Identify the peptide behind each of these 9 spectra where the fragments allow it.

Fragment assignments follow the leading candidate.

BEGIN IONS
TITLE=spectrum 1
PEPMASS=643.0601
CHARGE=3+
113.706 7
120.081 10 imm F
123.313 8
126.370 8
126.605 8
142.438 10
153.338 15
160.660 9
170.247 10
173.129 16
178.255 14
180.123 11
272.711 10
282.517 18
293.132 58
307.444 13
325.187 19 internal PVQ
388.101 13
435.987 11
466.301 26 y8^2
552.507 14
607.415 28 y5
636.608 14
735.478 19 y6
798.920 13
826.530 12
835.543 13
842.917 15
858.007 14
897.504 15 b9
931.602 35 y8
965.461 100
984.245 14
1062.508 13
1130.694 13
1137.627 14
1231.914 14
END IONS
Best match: FK[+8.0142]PGAFIAGVPVQPVLIR[+10.0083]
Est. probability: 0.60
Competing matches: anything else (confidence 0.40)

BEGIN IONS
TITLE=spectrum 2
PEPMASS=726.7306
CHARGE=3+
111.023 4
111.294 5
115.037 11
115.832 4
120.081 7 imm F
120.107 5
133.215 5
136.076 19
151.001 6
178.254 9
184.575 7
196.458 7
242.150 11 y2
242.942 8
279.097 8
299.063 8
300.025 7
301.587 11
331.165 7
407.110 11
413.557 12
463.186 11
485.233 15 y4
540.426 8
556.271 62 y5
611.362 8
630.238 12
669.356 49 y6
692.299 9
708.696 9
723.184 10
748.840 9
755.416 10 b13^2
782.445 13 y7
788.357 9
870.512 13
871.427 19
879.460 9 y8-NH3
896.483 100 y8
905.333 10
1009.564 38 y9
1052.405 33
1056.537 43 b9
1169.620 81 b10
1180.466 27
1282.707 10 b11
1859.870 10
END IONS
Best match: ER[+10.0083]FSPLTTNLINLLAENGR[+10.0083]
Est. probability: 0.90
Competing matches: -

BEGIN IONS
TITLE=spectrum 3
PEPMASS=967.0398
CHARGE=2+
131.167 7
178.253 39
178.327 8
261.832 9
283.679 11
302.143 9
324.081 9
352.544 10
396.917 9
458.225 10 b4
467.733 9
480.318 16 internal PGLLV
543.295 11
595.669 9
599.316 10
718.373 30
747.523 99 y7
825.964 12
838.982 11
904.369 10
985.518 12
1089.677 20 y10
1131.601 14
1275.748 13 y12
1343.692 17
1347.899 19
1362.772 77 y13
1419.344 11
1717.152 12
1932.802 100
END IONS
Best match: TLDQISDADNIPGLLVLK[+8.0142]
Est. probability: 0.90
Competing matches: -

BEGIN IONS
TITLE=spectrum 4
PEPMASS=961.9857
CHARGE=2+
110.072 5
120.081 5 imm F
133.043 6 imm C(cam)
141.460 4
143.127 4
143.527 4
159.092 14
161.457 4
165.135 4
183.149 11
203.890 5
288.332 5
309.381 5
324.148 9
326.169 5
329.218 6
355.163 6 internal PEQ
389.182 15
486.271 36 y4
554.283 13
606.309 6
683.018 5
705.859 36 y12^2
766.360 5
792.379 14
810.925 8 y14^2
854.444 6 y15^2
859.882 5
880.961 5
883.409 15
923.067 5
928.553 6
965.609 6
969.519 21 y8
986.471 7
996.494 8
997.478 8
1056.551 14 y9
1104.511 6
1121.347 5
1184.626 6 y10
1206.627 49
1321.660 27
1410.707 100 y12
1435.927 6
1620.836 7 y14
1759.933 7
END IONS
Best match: SQSPLPEQSPC[+57.0215]LLPGFR[+10.0083]
Est. probability: 0.90
Competing matches: -

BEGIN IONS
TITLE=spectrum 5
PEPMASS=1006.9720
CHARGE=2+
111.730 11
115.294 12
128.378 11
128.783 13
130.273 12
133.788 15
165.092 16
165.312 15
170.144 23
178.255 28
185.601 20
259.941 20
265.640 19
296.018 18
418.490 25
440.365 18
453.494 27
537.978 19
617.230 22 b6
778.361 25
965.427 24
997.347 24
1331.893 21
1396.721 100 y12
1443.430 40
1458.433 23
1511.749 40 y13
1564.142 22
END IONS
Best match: DPTGMDPDDIWQLSSSLK[+8.0142]
Est. probability: 0.60
Competing matches: anything else (confidence 0.40)

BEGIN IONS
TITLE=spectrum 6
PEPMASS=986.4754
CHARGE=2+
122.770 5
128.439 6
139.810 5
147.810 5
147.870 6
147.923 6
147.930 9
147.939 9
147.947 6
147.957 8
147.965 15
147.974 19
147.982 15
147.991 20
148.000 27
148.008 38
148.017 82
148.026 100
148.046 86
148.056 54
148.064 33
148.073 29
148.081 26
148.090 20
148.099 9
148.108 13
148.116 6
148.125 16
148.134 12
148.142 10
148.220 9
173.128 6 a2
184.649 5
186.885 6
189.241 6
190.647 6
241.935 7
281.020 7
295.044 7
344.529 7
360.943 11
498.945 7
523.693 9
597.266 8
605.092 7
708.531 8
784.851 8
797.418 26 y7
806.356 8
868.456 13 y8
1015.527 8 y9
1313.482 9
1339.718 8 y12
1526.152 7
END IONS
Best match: TVMDEGPQVFAPLSEESK[+8.0142]
Est. probability: 0.60
Competing matches: anything else (confidence 0.40)

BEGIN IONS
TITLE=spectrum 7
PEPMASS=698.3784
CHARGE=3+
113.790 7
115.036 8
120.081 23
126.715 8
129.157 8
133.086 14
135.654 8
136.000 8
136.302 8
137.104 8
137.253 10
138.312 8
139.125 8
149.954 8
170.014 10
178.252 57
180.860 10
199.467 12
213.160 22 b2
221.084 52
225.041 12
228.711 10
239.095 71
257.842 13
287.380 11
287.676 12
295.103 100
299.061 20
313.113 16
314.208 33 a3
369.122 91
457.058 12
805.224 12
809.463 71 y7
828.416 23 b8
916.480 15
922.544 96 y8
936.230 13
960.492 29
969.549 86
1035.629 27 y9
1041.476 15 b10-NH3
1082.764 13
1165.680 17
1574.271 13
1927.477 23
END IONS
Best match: IVENSDAVTEILNNAELLK[+8.0142]
Est. probability: 0.90
Competing matches: -

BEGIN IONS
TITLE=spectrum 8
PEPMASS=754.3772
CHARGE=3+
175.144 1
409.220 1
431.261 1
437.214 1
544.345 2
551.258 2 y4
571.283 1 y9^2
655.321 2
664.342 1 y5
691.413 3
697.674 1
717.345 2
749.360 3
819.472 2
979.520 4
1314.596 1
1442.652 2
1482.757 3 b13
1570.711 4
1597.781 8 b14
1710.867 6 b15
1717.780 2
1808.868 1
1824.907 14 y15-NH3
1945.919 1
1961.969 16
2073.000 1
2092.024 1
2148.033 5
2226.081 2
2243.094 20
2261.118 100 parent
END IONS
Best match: KAYGLQ[+0.9840]SELQ[+0.9840]YKADLAWM[+15.9949]K
Est. probability: 0.35
Competing matches: KAYGLQ[+0.9840]SELQ[+0.9840]YKADLAW[+15.9949]MK (confidence 0.05); anything else (confidence 0.60)
The site of the modification is ambiguous.

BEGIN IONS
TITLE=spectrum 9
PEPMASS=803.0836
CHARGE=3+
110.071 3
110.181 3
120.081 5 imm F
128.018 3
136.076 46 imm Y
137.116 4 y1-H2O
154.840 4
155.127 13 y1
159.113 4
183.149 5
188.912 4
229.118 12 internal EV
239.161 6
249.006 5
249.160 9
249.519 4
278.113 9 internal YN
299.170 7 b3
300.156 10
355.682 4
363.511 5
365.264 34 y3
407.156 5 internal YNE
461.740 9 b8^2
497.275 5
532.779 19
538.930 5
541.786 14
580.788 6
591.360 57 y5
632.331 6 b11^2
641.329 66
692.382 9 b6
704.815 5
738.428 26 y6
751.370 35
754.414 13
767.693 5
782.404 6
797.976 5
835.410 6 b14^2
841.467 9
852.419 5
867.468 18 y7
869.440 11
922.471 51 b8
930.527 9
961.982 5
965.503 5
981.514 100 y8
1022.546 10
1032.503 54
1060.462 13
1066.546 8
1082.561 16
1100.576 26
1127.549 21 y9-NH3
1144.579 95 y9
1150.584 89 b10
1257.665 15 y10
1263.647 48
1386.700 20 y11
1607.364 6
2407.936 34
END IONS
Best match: NALK[+8.0142]QETEVELYNEFPEPIK[+8.0142]
Est. probability: 0.99
Competing matches: -

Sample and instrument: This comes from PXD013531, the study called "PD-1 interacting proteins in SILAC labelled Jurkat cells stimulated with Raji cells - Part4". The biological material was derived from Homo sapiens. For digestion, trypsin was used. Spectra from Orbitrap Fusion Lumos. Peaks come from MaxQuant's processed lists, in which most multiply charged fragments are given as 1+.